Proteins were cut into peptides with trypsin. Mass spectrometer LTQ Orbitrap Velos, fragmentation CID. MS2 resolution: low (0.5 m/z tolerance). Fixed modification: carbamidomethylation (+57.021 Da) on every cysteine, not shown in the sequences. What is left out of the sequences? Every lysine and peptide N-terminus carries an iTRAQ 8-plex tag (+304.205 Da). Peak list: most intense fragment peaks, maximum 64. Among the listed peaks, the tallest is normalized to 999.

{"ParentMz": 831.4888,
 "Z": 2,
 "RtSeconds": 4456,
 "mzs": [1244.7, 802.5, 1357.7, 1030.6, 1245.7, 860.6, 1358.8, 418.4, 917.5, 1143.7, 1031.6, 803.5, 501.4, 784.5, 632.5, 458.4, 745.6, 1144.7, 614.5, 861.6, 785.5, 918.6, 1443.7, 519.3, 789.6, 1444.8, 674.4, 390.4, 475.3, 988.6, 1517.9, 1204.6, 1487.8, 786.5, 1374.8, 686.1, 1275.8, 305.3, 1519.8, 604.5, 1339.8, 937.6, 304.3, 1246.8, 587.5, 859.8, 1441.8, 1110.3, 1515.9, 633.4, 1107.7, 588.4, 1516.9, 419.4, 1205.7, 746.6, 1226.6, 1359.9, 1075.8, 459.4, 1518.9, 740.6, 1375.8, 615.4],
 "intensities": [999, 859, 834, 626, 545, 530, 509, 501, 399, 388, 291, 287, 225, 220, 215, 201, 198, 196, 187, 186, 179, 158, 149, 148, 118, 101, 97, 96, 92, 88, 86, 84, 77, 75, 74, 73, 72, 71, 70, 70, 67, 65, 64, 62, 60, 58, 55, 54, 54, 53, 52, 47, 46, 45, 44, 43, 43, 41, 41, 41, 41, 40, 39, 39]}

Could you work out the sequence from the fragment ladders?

The precursor is at m/z 831.4888, its charge is 2+, and its neutral mass is 1660.963 Da.

The y series is read from the C-terminus and starts from water plus a proton (19.018):
y ion 458.4: +439.4 = an unread stretch
y ion 587.5: +129.1 = E
y ion 674.4: +86.9 = S
y ion 802.5: +128.1 = Q
y ion 917.5: +115.0 = D
y ion 1030.6: +113.1 = L/I
y ion 1143.7: +113.1 = L/I
y ion 1244.7: +101.0 = T
Between the last y ion and the whole peptide (MH+): 417.3 = L/I with the terminal +304.21

b series (read from the N-terminus; start 1.007, a proton):
b1 418.4: +417.4 = L/I with the terminal +304.21
b2 519.3: +100.9 = T
b3 632.5: +113.2 = L/I
b4 745.6: +113.1 = L/I
b5 860.6: +115.0 = D
b6 988.6: +128.0 = Q
b7 1075.8: +87.2 = S
b8 1204.6: +128.8 = E
b9 1275.8: +71.2 = A
b10 1374.8: +99.0 = V
b11 1487.8: +113.0 = L/I
From the last b ion up to MH+ less water: 156.2 = R

The matching peptide is LTILDQSEAVIR; 1660.967 Da is its calculated mass. Telling L from I takes more than these masses.

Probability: 99%
Peak assignments: 390.4 a(1) | 418.4 b(1) | 419.4 b(1) isotope | 458.4 y(4) | 501.4 b(2)-H2O | 519.3 b(2) | 587.5 y(5) | 604.5 a(3) | 614.5 b(3)-H2O | 632.5 b(3) | 633.4 b(3) isotope | 674.4 y(6) | 745.6 b(4) | 746.6 b(4) isotope | 784.5 y(7)-H2O | 802.5 y(7) | 803.5 y(7) isotope | 860.6 b(5) | 861.6 b(5) isotope | 917.5 y(8) | 918.6 y(8) isotope | 988.6 b(6) | 1030.6 y(9) | 1031.6 y(9) isotope | 1075.8 b(7) | 1143.7 y(10) | 1144.7 y(10) isotope | 1204.6 b(8) | 1205.7 b(8) isotope | 1226.6 y(11)-H2O | 1244.7 y(11) | 1245.7 y(11) isotope | 1275.8 b(9) | 1374.8 b(10) | 1375.8 b(10) isotope | 1487.8 b(11)